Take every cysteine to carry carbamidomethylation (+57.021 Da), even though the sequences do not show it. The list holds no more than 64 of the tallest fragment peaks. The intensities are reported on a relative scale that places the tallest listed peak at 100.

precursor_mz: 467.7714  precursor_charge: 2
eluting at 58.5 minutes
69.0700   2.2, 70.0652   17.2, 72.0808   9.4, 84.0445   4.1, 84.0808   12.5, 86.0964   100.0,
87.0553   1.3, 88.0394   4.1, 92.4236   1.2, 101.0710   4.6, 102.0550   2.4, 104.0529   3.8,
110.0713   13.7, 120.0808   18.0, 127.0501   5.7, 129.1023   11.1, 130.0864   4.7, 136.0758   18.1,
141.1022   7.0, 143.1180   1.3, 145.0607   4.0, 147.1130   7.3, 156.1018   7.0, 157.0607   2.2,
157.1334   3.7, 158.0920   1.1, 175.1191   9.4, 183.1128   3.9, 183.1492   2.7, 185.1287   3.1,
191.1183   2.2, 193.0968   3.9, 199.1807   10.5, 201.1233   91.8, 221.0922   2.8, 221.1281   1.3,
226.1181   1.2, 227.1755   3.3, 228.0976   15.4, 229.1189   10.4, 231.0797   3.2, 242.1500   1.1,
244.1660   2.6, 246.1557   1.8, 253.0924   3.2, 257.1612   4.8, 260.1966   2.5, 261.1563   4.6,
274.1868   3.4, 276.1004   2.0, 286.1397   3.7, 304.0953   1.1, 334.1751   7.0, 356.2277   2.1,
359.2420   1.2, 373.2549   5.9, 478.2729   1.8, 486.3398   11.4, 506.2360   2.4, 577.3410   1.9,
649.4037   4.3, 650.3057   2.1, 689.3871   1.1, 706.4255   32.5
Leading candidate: DIGYLVVR (99%)
PTMs: none
Elemental formula: C43H71N11O12
Theoretical neutral mass: 933.5284 Da
Precursor mass error: -0.1 ppm
Bonds covered: 6 of 7
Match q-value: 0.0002
Taxon: Helicobacter pylori
Observed mass: 933.528 Da
Order not shown by the fragments: D1-I2
What each peak is:
- 175.1191: y1
- 274.1868: y2
- 373.2549: y3
- 486.3398: y4
- 649.4037: y5
- 706.4255: y6
- 229.1189: b2
- 286.1397: b3
- 158.0920: y1-17
- 257.1612: y2-17
- 356.2277: y3-17
- 88.0394: a1
- 201.1233: a2
- 193.0968: int(GY-28)
- 221.0922: int(GY)
- 334.1751: int(IGY)
- 72.0808: imm. V
- 86.0964: imm. L/I
- 136.0758: imm. Y

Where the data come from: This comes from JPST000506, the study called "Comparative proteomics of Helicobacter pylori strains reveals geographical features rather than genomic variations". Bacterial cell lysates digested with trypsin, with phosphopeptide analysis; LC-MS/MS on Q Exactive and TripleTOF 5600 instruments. Experimental condition: organism: Helicobacter pylori. Enzyme used for proteolysis: trypsin.